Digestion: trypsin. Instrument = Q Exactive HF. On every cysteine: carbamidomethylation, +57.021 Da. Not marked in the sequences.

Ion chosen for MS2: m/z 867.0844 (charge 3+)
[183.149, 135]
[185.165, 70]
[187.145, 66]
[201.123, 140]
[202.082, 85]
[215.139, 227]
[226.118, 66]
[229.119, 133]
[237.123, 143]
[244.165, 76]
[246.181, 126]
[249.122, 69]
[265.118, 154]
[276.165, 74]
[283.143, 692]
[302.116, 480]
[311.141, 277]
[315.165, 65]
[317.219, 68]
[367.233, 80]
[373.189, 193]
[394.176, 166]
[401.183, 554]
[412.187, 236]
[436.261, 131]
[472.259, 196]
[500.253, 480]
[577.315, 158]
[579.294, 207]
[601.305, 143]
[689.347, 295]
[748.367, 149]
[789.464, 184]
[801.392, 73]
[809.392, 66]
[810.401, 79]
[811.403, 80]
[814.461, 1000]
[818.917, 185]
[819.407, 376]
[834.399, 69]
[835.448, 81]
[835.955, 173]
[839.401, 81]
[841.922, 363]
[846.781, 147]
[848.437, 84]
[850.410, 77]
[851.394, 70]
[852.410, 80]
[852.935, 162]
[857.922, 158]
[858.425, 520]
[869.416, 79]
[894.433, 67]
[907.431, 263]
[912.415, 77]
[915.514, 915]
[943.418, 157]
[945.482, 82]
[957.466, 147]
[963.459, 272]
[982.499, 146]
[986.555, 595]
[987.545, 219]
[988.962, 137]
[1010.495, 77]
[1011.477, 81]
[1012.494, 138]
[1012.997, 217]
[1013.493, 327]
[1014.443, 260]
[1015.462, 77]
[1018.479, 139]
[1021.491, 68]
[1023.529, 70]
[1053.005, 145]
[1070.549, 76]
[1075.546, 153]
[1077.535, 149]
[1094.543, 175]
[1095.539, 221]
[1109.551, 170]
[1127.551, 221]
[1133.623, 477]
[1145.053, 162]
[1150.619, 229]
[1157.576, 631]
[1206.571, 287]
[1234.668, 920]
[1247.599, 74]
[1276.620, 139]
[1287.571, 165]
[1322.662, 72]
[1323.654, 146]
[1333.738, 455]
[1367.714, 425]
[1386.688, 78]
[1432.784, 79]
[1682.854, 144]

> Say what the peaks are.
246.18 -> y2 +VK, 689.35 -> y5 +PCW, 1157.58 -> y9, 579.29 -> y9 2+, 1367.71 -> y11 +PI, 1682.85 -> y14 +PSM, 841.92 -> y14 2+, 963.46 -> y16 2+ +NE, 1013.00 -> y17 2+ +V, 1094.54 -> y18 2+ +Y, 1145.05 -> y19 2+ +T, 311.14 -> b2 +YF, 412.19 -> b3 +T, 1014.44 -> b8, 401.18 -> y6-NH3 2+, 394.18 -> b3-H2O, 283.14 -> a2, 1013.49 -> y17 2+ iso1

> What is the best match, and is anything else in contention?
YFTYVNEPSMPIPNKEPCWVK, firm, 99%

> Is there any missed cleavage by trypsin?
Missed cleavage count: 1; located after K15.

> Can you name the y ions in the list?
y2, y5, y9, y11, y14, y16, y17, y18 and y19.